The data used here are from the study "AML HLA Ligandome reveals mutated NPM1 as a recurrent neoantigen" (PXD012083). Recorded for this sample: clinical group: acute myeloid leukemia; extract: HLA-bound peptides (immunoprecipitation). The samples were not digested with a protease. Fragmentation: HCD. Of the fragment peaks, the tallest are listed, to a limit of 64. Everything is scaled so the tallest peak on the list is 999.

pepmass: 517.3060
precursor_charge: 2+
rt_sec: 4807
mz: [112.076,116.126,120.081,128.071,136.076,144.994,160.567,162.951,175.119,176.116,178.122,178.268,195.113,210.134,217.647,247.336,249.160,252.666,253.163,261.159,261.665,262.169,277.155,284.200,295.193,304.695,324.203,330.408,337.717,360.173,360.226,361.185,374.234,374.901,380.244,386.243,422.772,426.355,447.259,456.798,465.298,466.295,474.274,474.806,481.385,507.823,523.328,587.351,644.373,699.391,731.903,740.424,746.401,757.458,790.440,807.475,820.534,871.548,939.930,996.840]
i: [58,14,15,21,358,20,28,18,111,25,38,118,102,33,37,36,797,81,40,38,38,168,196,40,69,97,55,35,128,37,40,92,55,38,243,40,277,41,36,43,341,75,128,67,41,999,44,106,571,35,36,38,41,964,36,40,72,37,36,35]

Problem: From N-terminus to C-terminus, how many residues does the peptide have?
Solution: Peptide length = 9 residues.

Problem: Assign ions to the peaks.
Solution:
| m/z | ion |
|---|---|
| 175.119 | y1 +R |
| 361.185 | y3 +AD |
| 587.351 | y5 +LI |
| 644.373 | y6 +G |
| 757.458 | y7 +I |
| 277.155 | b2 +YI |
| 447.259 | b4 +IG |
| 740.424 | y7-NH3 |
| 249.160 | a2 |
| 284.200 | IIG internal |
| 136.076 | Imm-Y |

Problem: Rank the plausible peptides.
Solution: YIIGLIADR
Confidence in the match: almost certain

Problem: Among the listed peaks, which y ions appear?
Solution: y1, y3, y5, y6 and y7.